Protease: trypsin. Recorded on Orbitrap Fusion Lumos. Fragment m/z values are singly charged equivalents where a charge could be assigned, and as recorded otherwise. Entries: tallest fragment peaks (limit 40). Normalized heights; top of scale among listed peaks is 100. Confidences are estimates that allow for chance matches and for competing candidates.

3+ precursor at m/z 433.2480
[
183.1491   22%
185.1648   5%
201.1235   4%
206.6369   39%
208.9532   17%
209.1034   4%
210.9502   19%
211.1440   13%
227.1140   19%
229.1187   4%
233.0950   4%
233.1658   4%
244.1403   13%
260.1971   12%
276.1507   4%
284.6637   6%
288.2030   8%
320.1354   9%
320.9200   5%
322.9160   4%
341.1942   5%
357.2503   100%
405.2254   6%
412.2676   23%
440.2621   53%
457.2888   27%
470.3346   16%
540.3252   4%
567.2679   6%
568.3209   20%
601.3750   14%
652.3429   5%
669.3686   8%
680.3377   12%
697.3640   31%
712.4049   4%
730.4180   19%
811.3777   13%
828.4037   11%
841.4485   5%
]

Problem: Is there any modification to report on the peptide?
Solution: None to report.

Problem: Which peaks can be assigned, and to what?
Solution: 183.1491 -> int(IP-CO), 211.1440 -> int(IP), 227.1140 -> b2-NH3, 244.1403 -> b2, 260.1971 -> y2, 276.1507 -> b5-NH3²⁺, 284.6637 -> b5²⁺, 341.1942 -> b3, 357.2503 -> y3, 412.2676 -> a4, 440.2621 -> b4, 470.3346 -> y4, 540.3252 -> a5, 568.3209 -> b5, 601.3750 -> y5, 669.3686 -> a6, 680.3377 -> b6-NH3, 697.3640 -> b6, 712.4049 -> y6-H2O, 730.4180 -> y6, 811.3777 -> b7-NH3, 828.4037 -> b7, 841.4485 -> y7-NH3

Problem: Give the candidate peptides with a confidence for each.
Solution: SRPVQEMIPLK (prob. 99%)

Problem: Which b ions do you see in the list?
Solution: b2, b3, b4, b5, b6 and b7.